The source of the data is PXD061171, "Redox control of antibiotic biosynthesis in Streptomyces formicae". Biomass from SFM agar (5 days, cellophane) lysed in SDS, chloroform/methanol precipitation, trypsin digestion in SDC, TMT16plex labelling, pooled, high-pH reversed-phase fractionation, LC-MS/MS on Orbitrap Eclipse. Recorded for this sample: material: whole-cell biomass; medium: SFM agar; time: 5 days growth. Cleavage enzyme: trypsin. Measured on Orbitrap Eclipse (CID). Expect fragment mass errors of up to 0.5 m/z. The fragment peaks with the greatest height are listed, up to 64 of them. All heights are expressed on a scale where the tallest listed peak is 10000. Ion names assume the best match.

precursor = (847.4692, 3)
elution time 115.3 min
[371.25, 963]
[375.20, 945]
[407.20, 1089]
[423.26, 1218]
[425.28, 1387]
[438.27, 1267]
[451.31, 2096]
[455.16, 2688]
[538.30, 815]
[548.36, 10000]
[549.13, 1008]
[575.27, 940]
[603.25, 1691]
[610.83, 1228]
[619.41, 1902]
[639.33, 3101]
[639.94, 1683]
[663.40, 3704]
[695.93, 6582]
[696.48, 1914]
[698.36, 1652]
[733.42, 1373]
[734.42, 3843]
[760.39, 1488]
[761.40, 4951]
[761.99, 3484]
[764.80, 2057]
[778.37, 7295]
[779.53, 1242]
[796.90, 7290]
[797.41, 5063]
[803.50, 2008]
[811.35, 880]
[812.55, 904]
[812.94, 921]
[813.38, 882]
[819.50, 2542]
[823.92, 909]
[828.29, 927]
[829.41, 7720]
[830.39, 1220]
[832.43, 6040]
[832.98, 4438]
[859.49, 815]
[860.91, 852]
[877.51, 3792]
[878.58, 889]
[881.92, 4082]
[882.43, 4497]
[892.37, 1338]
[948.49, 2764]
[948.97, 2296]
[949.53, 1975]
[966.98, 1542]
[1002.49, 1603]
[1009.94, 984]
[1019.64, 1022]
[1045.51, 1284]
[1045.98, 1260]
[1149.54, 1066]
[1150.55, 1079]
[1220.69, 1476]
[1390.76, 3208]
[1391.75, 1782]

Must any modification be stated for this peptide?
Yes. Mods: a TMTpro tag on the N-terminus and a TMTpro tag on K19.

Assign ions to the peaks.
y1 +K(tmtpro) (451.31), y2 +P (548.36), y3 +D (663.40), y4 +D (778.37), y5 +V (877.51), y6 +A (948.49), y7 +A (1019.64), y8 +M (1150.55), y11^2+ +AGI (696.48), b8 (1149.54), b9 +A (1220.69), b9^2+ (610.83), b10^2+ +G (639.33), b11 +I (1390.76), b11^2+ (695.93), b12^2+ +M (761.40), b13^2+ +A (796.90), b14^2+ +A (832.43), b15^2+ +V (882.43), b18^2+ +DDP (1045.51), y4-H2O (760.39), y5-H2O (859.49), y7-NH3 (1002.49), y4 iso1 (779.53), y5 iso1 (878.58)

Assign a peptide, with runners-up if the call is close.
(tmtpro)-LLDAFGDLAGIMAAVDDPK(tmtpro)
Conf.: 0.99